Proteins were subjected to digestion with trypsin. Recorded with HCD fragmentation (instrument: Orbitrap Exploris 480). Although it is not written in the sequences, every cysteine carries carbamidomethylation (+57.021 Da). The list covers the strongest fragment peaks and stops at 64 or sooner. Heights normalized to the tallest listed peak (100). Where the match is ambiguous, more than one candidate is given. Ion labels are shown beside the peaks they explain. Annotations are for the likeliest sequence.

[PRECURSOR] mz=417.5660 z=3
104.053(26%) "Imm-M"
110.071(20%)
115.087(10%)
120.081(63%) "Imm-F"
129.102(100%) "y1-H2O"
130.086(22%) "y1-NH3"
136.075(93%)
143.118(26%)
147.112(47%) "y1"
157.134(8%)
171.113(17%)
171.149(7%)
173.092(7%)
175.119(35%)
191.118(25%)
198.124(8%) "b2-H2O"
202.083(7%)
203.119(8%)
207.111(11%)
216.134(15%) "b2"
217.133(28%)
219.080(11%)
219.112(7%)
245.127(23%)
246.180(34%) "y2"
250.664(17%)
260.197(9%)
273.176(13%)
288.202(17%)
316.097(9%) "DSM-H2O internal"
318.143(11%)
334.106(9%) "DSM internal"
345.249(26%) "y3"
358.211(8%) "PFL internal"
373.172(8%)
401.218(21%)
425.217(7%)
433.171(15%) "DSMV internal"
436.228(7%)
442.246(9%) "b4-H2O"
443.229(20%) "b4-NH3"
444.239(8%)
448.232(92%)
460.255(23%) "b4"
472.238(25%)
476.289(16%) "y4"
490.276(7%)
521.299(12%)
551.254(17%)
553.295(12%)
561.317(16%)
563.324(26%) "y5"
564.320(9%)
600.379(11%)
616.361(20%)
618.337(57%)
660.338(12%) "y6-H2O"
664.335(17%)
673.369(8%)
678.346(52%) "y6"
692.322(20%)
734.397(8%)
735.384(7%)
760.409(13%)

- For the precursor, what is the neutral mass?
  The m/z less the proton mass (1.00728), all multiplied by 3, is 1249.676 Da.

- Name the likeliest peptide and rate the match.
  SKPFLDSMVVK (confident)
Likely also present: DKEVYGICLR, 3+, precursor 418.22. Ions: y1 175.119, y2 288.202, b3 373.172, y3 448.232, b4 472.238, y4 561.317, y5 618.337, b6 692.322